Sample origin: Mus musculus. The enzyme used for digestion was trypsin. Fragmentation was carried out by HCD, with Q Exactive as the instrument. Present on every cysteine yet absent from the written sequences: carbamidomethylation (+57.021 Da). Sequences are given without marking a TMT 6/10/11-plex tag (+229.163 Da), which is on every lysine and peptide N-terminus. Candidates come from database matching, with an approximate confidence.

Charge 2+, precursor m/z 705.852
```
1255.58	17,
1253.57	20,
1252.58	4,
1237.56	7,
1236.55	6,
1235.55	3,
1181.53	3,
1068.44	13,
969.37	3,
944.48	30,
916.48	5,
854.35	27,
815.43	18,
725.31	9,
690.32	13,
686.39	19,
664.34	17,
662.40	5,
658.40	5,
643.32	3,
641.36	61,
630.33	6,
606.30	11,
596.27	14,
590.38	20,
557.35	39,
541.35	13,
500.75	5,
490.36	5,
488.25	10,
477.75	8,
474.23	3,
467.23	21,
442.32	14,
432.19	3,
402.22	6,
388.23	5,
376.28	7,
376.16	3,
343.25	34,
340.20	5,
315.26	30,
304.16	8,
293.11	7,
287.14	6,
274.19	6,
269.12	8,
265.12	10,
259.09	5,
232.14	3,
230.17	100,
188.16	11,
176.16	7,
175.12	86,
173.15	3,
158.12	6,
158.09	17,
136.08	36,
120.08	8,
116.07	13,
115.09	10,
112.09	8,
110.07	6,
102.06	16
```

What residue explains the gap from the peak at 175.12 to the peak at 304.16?
A residue mass of 129.04, that of glutamate (E), matches the observed gap of 129.04.

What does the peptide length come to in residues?
Length: 9 residues.

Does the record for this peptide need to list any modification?
Nope.

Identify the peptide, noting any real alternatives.
IVDEEEYER - 99%

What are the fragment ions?
102.06 = imm. E | 112.09 = imm. R-NH3 | 136.08 = imm. Y | 158.09 = y1-NH3 | 175.12 = y1 | 230.17 = whole tag | 259.09 = int. EE | 265.12 = int. EY-CO | 287.14 = y2-NH3 | 293.11 = int. EY | 304.16 = y2 | 315.26 = a1 | 343.25 = b1 | 442.32 = b2 | 467.23 = y3 | 557.35 = b3 | 596.27 = y4 | 658.40 = a4 | 686.39 = b4 | 725.31 = y5 | 815.43 = b5 | 854.35 = y6 | 916.48 = a6 | 944.48 = b6 | 969.37 = y7 | 1068.44 = y8

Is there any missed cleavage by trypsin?
Count: 0.